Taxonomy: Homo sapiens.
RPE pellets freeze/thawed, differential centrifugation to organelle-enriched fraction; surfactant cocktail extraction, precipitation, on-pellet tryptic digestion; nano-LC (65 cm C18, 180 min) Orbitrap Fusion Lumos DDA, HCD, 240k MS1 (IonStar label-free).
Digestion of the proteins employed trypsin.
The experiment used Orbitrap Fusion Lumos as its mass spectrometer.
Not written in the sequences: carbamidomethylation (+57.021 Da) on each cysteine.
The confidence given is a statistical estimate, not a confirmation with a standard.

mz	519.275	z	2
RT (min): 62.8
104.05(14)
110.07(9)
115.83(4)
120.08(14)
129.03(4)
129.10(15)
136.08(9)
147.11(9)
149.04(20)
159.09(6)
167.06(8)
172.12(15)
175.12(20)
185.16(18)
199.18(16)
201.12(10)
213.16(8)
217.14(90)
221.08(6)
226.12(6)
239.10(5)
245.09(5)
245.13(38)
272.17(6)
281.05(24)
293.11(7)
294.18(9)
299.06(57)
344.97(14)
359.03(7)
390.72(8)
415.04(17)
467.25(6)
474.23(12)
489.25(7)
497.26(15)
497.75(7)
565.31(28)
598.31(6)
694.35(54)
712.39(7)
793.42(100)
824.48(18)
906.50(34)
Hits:
1. MLVENLYR - very strong
Mods: none
Formula: C46H76N12O13S
Calculated mass: 1036.5376 Da
Explained intensity: 52%
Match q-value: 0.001
From protein: Torsin-3A (TOR3A, Q9H497)
Residues: 179-186
Taxon: Homo sapiens
Precursor neutral mass: 1036.535 Da
Stretches of unproven order: N5-Y7
Assigned peaks:
M immonium	104.05
Y immonium	136.08
y1	175.12
internal LV-CO	185.16
internal LV	213.16
a2	217.14
b2	245.13
y4	565.31
y5	694.35
y6	793.42
y7	906.50